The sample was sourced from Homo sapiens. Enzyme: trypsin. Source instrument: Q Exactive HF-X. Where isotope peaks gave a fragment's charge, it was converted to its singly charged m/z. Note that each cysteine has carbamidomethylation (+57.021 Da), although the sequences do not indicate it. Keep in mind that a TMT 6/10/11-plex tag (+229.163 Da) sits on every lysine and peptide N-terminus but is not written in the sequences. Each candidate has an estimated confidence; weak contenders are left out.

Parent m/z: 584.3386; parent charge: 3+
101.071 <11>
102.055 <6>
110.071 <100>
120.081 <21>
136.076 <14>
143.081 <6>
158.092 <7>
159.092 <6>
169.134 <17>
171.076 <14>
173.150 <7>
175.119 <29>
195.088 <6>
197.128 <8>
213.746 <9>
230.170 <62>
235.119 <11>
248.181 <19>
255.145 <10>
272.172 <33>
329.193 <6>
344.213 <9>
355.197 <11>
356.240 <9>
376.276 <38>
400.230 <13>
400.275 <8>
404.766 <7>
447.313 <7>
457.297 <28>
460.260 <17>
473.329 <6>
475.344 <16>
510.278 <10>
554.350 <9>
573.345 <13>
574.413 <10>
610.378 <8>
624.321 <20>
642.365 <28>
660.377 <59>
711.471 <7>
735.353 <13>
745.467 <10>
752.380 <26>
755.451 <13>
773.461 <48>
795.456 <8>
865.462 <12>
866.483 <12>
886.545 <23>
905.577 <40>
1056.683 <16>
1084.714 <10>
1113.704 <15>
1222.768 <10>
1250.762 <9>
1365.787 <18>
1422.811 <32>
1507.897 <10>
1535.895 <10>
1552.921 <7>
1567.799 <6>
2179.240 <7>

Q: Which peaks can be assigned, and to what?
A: y(1) at 175.119 | y(2) at 272.172 | y(4) at 510.278 | y(5) at 624.321 | y(6) at 752.380 | y(7) at 865.462 | b(2) at 460.260 | b(3) at 573.345 | b(4) at 660.377 | b(5) at 773.461 | b(6) at 886.545 | y(1)-NH3 at 158.092 | y(2)-NH3 at 255.145 | y(6)-NH3 at 735.353 | b(4)-H2O at 642.365 | b(5)-H2O at 755.451 | a(5) at 745.467 | internal HP at 235.119 | Imm-Q at 101.071 | Imm-E at 102.055 | Imm-H at 110.071 | cleaved tag at 230.170

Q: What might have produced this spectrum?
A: TELSLLLQNTHPR
How sure: 99%
Other candidates: none

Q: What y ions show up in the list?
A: y1, y2, y4, y5, y6 and y7.

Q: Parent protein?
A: E3 ubiquitin-protein ligase RNF31 (RNF31, Q96EP0), residues 158 to 170.

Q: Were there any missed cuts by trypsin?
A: It has none.

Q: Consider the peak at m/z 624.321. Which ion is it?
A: For m/z 624.321, the assignment is y(5): the last 5 residues (NTHPR), charge 1+.